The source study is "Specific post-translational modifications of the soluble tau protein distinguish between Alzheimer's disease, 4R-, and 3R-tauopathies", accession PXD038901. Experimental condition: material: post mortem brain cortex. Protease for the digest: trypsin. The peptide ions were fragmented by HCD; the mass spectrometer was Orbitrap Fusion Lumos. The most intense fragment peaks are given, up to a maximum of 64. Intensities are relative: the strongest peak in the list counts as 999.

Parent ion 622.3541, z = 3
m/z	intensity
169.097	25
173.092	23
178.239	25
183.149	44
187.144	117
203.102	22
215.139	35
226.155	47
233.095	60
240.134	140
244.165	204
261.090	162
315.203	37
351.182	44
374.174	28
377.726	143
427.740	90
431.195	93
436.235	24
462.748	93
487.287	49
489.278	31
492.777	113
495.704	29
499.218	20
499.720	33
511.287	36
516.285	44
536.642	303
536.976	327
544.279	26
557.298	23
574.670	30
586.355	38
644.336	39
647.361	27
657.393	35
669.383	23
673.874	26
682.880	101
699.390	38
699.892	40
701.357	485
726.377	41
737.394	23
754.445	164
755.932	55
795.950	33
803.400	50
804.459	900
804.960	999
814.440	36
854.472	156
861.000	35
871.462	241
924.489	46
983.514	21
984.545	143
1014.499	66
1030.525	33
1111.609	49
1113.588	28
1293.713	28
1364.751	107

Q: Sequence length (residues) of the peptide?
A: Residues: 17.

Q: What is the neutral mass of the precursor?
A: Take the m/z, subtract 1.00728, multiply what remains by 3, and you get 1864.040 Da.

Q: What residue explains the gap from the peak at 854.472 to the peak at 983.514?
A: The difference is 129.042, which corresponds to glutamate (E), residue mass 129.043.

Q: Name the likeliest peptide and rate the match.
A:
- [Carbamyl]-TIPITREEKPAVTAAPK [strong, 90%]

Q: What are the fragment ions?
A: y2 at 244.165 | y3 at 315.203 | y5 at 487.287 | y6 at 586.355 | y7 at 657.393 | y8 at 754.445 | y8(2+) at 377.726 | y13(2+) at 699.390 | y14(2+) at 755.932 | y15(2+) at 804.459 | y15(3+) at 536.642 | y16(2+) at 861.000 | b7 at 854.472 | b7(2+) at 427.740 | b8 at 983.514 | b9 at 1111.609 | y2-H2O at 226.155 | y15-NH3(2+) at 795.950 | b2-H2O at 240.134 | int PAVTAA at 511.287 | int PITREE at 726.377 | y15(3+) isotope at 536.976 | y13(2+) isotope at 699.892 | y15(2+) isotope at 804.960